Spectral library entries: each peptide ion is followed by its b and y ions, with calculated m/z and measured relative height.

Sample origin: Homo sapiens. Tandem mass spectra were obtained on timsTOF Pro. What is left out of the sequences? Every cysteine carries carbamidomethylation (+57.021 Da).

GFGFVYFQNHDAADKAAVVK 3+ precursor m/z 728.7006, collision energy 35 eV
{"mz": 262.119, "int": 51} = b3
{"mz": 409.187, "int": 39} = b4
{"mz": 416.287, "int": 11} = y4
{"mz": 487.324, "int": 25} = y5
{"mz": 562.807, "int": 44} = y11^2+
{"mz": 615.419, "int": 41} = y6
{"mz": 619.828, "int": 68} = y12^2+
{"mz": 671.319, "int": 49} = b6
{"mz": 692.309, "int": 40} = b12^2+
{"mz": 730.446, "int": 62} = y7
{"mz": 757.392, "int": 36} = y14^2+
{"mz": 801.483, "int": 23} = y8
{"mz": 838.923, "int": 100} = y15^2+
{"mz": 872.520, "int": 45} = y9
{"mz": 888.457, "int": 64} = y16^2+
{"mz": 987.547, "int": 43} = y10
{"mz": 990.502, "int": 46} = y18^2+
{"mz": 1124.606, "int": 14} = y11

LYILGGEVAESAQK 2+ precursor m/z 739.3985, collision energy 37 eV
{"mz": 275.171, "int": 26} = y2
{"mz": 277.155, "int": 4} = b2
{"mz": 390.239, "int": 40} = b3
{"mz": 433.241, "int": 29} = y4
{"mz": 503.323, "int": 19} = b4
{"mz": 560.344, "int": 12} = b5
{"mz": 562.283, "int": 33} = y5
{"mz": 633.320, "int": 35} = y6
{"mz": 732.389, "int": 22} = y7
{"mz": 746.408, "int": 14} = b7
{"mz": 845.477, "int": 4} = b8
{"mz": 861.431, "int": 18} = y8
{"mz": 916.514, "int": 11} = b9
{"mz": 918.453, "int": 29} = y9
{"mz": 975.474, "int": 100} = y10
{"mz": 1088.558, "int": 23} = y11
{"mz": 1201.642, "int": 36} = y12
{"mz": 1203.626, "int": 9} = b12

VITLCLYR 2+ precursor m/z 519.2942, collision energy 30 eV
{"mz": 314.207, "int": 23} = b3
{"mz": 338.182, "int": 25} = y2
{"mz": 451.266, "int": 14} = y3
{"mz": 611.297, "int": 32} = y4
{"mz": 724.381, "int": 41} = y5
{"mz": 825.429, "int": 100} = y6
{"mz": 938.513, "int": 2} = y7

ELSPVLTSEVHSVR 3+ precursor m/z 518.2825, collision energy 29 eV
{"mz": 243.134, "int": 36} = b2
{"mz": 361.219, "int": 33} = y3
{"mz": 407.214, "int": 62} = y7^2+
{"mz": 427.219, "int": 55} = b4
{"mz": 457.738, "int": 100} = y8^2+
{"mz": 498.278, "int": 70} = y4
{"mz": 514.280, "int": 65} = y9^2+
{"mz": 563.814, "int": 74} = y10^2+
{"mz": 597.347, "int": 60} = y5
{"mz": 612.341, "int": 52} = y11^2+
{"mz": 655.857, "int": 80} = y12^2+
{"mz": 726.389, "int": 24} = y6
{"mz": 813.421, "int": 61} = y7
{"mz": 914.469, "int": 83} = y8
{"mz": 956.494, "int": 63} = b9
{"mz": 1027.553, "int": 16} = y9

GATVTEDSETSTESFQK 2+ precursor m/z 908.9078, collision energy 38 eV
{"mz": 230.114, "int": 57} = b3
{"mz": 329.182, "int": 100} = b4
{"mz": 422.240, "int": 93} = y3
{"mz": 430.230, "int": 83} = b5
{"mz": 509.272, "int": 56} = y4
{"mz": 559.272, "int": 44} = b6
{"mz": 674.299, "int": 26} = b7
{"mz": 739.362, "int": 74} = y6
{"mz": 826.394, "int": 71} = y7
{"mz": 890.374, "int": 43} = b9
{"mz": 927.442, "int": 26} = y8
{"mz": 991.421, "int": 77} = b10
{"mz": 1056.484, "int": 65} = y9
{"mz": 1078.453, "int": 22} = b11
{"mz": 1258.543, "int": 86} = y11
{"mz": 1387.586, "int": 96} = y12
{"mz": 1488.634, "int": 21} = y13

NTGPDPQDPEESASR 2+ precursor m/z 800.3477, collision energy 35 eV
{"mz": 420.220, "int": 86} = y4
{"mz": 485.199, "int": 76} = b5
{"mz": 549.263, "int": 75} = y5
{"mz": 678.305, "int": 92} = y6
{"mz": 710.310, "int": 100} = b7
{"mz": 775.358, "int": 65} = y7
{"mz": 825.337, "int": 58} = b8
{"mz": 890.385, "int": 79} = y8
{"mz": 1018.444, "int": 71} = y9
{"mz": 1051.433, "int": 42} = b10
{"mz": 1115.496, "int": 52} = y10
{"mz": 1384.598, "int": 62} = y13

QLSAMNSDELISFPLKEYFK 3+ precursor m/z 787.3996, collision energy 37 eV
{"mz": 329.182, "int": 51} = b3
{"mz": 457.245, "int": 52} = y3
{"mz": 531.260, "int": 36} = b5
{"mz": 586.287, "int": 100} = y4
{"mz": 858.448, "int": 67} = y14^2+
{"mz": 887.956, "int": 57} = b16^2+
{"mz": 915.470, "int": 34} = y15^2+
{"mz": 924.519, "int": 34} = y7
{"mz": 976.404, "int": 30} = b9
{"mz": 980.990, "int": 71} = y16^2+
{"mz": 1060.024, "int": 53} = y18^2+
{"mz": 1158.619, "int": 16} = y9

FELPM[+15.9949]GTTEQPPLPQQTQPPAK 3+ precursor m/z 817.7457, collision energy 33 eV
{"mz": 277.118, "int": 36} = b2
{"mz": 315.203, "int": 54} = y3
{"mz": 390.202, "int": 28} = b3
{"mz": 412.255, "int": 41} = y4
{"mz": 449.243, "int": 21} = y8^2+
{"mz": 487.255, "int": 29} = b4
{"mz": 497.769, "int": 92} = y9^2+
{"mz": 540.314, "int": 28} = y5
{"mz": 554.311, "int": 26} = y10^2+
{"mz": 602.838, "int": 30} = y11^2+
{"mz": 634.291, "int": 21} = b5
{"mz": 641.362, "int": 20} = y6
{"mz": 651.364, "int": 100} = y12^2+
{"mz": 715.394, "int": 23} = y13^2+
{"mz": 769.420, "int": 21} = y7
{"mz": 792.360, "int": 13} = b7
{"mz": 830.439, "int": 25} = y15^2+
{"mz": 893.407, "int": 29} = b8
{"mz": 897.479, "int": 13} = y8
{"mz": 994.532, "int": 68} = y9
{"mz": 1022.450, "int": 23} = b9
{"mz": 1031.517, "int": 35} = y19^2+
{"mz": 1088.059, "int": 21} = y20^2+
{"mz": 1107.616, "int": 11} = y10
{"mz": 1150.509, "int": 17} = b10
{"mz": 1204.668, "int": 12} = y11
{"mz": 1301.721, "int": 18} = y12
{"mz": 1457.698, "int": 7} = b13